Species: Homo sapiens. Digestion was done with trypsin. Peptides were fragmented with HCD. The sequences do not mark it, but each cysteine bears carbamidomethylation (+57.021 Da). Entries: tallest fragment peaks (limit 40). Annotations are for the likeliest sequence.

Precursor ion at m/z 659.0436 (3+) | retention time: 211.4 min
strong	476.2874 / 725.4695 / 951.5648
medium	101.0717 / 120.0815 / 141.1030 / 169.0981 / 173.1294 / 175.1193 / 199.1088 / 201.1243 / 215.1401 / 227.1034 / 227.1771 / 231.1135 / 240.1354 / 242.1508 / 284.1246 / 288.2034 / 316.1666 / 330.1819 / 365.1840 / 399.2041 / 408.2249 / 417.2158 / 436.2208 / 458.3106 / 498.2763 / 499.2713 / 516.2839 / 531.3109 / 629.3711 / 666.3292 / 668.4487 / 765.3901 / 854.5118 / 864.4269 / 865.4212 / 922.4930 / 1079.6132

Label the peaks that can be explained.
mz,ion
175.1193,y1 +R
288.2034,y2 +L
458.3106,y4 +AV
668.4487,y6 +PL
725.4695,y7 +G
854.5118,y8 +E
951.5648,y9 +P
476.2874,y9²⁺
365.1840,b4
436.2208,b5 +A
531.3109,y10-H2O²⁺
666.3292,b7-H2O
765.3901,b8-H2O
240.1354,a3
408.2249,a5
141.1030,PA-CO internal
169.0981,PA internal
173.1294,TV-CO internal
199.1088,PE-CO internal
201.1243,TV internal
227.1034,PE internal
242.1508,LQ internal
284.1246,PEG internal
316.1666,PAF internal
417.2158,PAFT internal
516.2839,PAFTV internal
629.3711,PAFTVL internal
101.0717,immonium Q
120.0815,immonium F

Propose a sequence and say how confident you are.
(-17.03)-QGVPAFTVLQPEGPLAVLR (99%)

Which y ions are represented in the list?
y1, y2, y4, y6, y7, y8 and y9.

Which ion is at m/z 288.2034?
m/z 288.2034 corresponds to y2, i.e. the last 2 residues (LR), charge 1+.

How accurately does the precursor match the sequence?
Calculated m/z 659.0386 implies an error of +7.6 ppm.